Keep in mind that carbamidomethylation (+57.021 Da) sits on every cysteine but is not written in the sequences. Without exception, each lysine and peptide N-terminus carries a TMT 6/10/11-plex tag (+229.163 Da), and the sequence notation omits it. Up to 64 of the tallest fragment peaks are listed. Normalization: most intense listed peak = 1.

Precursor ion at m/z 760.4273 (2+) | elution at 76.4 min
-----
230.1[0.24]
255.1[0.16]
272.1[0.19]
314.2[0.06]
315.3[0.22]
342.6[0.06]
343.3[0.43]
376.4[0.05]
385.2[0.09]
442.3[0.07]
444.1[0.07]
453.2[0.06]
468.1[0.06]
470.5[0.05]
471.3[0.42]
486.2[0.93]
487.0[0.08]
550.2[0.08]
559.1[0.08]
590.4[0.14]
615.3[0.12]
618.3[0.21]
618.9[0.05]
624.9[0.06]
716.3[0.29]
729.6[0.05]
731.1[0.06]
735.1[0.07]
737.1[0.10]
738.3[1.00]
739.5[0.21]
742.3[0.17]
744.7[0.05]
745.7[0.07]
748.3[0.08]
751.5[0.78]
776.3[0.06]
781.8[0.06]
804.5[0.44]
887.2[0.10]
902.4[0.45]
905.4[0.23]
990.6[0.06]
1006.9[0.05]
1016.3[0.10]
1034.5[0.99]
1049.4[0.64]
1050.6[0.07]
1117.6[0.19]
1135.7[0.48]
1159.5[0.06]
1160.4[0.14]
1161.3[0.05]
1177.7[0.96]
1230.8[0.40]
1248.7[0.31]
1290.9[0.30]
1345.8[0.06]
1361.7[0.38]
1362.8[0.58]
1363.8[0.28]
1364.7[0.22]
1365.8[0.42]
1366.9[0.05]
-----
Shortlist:
1) LQFWTETLPR - 99%
PTMs: only the fixed ones
Calculated monoisotopic mass: 1518.8398 Da
Explained intensity: 63%
Backbone bonds with an ion: 9 of 9
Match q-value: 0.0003
Stretches of unproven order: none
Peak annotations:
| m/z | ion |
|---|---|
| 255.1 | y2-NH3 |
| 272.1 | y2 |
| 315.3 | a1 |
| 343.3 | b1 |
| 385.2 | y3 |
| 453.2 | b2-H2O |
| 471.3 | b2 |
| 486.2 | y4 |
| 487.0 | y4 13C |
| 590.4 | a3 |
| 615.3 | y5 |
| 618.3 | b3 |
| 716.3 | y6 |
| 751.5 | precursor-H2O++ |
| 776.3 | a4 |
| 804.5 | b4 |
| 902.4 | y7 |
| 905.4 | b5 |
| 1034.5 | b6 |
| 1049.4 | y8 |
| 1050.6 | y8 13C |
| 1117.6 | b7-H2O |
| 1135.7 | b7 |
| 1159.5 | y9-H2O |
| 1177.7 | y9 |
| 1230.8 | b8-H2O |
| 1248.7 | b8 |
| 1345.8 | b9 |

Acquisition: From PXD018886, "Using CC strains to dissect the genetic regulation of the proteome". This sample is of Mus musculus origin. The digesting enzyme was trypsin. The instrument was Orbitrap Fusion Lumos, and the fragmentation method was CID. MS2 resolution: low (0.5 m/z tolerance).